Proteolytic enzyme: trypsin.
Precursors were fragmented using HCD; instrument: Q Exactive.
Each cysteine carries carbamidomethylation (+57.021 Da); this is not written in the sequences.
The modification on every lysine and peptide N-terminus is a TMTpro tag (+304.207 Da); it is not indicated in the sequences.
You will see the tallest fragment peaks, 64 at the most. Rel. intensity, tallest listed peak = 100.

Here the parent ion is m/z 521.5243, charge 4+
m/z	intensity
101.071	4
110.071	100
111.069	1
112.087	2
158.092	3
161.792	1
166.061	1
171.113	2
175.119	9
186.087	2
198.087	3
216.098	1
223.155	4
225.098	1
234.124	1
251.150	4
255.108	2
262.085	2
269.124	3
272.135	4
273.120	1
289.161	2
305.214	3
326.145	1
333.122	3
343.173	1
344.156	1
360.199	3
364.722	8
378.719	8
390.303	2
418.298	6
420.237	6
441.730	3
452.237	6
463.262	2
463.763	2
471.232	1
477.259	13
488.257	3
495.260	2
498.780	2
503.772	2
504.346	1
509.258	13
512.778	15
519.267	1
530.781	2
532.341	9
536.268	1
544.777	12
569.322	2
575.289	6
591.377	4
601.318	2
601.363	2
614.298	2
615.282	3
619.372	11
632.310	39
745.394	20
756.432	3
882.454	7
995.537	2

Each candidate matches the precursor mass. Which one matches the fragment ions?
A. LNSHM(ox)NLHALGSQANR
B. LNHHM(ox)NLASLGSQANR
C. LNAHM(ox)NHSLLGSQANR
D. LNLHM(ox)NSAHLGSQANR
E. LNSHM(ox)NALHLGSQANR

(E)
Per candidate, the matched b and y ions number 14 for A, 11 for B, 9 for C, 12 for D and 19 for E.

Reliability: 99%
Matched peaks: Q immonium at 101.071, H immonium at 110.071, R-NH3 immonium at 112.087, y1-NH3 at 158.092, internal LG at 171.113, y1 at 175.119, internal NA at 186.087, internal SQ-H2O at 198.087, internal SQ at 216.098, internal LH-CO at 223.155, internal SH at 225.098, internal LH at 251.150, internal GSQ-H2O at 255.108, internal M(ox)N at 262.085, y2-NH3 at 272.135, internal GSQ at 273.120, y2 at 289.161, cleaved tag at 305.214, internal M(ox)NA at 333.122, y3-NH3 at 343.173, internal GSQA at 344.156, y3 at 360.199, b4++ at 378.719, a1 at 390.303, b1 at 418.298, y8++ at 441.730, b5++ at 452.237, y4-NH3 at 471.232, y4 at 488.257, a2 at 504.346, b6++ at 509.258, b2 at 532.341, b7-NH3++ at 536.268, b7++ at 544.777, y5 at 575.289, a3 at 591.377, b8++ at 601.318, b3-H2O at 601.363, y6-H2O at 614.298, y6-NH3 at 615.282, b3 at 619.372, y6 at 632.310, y7 at 745.394, b4 at 756.432, y8 at 882.454, y9 at 995.537